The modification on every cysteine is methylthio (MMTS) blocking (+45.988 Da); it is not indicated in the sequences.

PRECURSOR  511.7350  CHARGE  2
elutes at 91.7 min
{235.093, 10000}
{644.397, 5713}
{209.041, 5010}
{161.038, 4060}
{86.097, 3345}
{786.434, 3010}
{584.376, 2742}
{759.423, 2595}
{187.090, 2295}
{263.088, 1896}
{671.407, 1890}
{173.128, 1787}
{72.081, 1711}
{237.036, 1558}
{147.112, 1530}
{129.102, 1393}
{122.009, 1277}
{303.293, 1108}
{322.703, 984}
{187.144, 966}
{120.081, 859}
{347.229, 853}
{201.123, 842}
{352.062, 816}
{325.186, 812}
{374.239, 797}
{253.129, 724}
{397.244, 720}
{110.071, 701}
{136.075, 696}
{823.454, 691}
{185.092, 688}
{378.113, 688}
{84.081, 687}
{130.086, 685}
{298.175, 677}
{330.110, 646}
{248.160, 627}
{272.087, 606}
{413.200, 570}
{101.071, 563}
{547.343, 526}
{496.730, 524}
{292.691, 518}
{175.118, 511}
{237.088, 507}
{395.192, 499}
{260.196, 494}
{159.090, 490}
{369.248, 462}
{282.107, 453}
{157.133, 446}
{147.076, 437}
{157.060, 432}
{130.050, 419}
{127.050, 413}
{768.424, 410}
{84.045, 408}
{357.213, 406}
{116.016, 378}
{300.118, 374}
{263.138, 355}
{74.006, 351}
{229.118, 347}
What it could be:
1. SCDSPLNLK: firm
PTMs: only the fixed ones
Calculated mass: 1021.4573 Da
Share of listed intensity explained: 35%
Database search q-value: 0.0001
Source protein: Zinc finger protein 687 (Znf687, Q9D2D7)
Order not fixed by the main ion series: S1-C2, P5-L6
Fragment annotation: a2 (209.041); immonium L/I (86.097); y7 (786.434); y5 (584.376); y6 (671.407); b2 (237.036); y1 (147.112); y1-18 (129.102); b3 (352.062); PLN internal (325.186); y3 (374.239); immonium K-17 (84.081); y1-17 (130.086); SPL internal (298.175); DSPL internal (413.200); y5^2+ (292.691); y2 (260.196); DSP-18 internal (282.107); y7-18 (768.424); y3-17 (357.213); DSP internal (300.118)

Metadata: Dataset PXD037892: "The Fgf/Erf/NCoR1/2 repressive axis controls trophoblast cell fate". The sample was prepared from Mus musculus. The sample: strain: TSGFP trophoblast stem cell line; material: trophoblast stem cells; genotype: Tbl1x-3xFlag overexpression; treatment: PD0325901; dose: 3 µM; extract: anti-FLAG co-immunoprecipitation of nuclear extract, on-bead digest; method: Q Exactive HF. Enzyme: trypsin. Peptide fragmentation: HCD.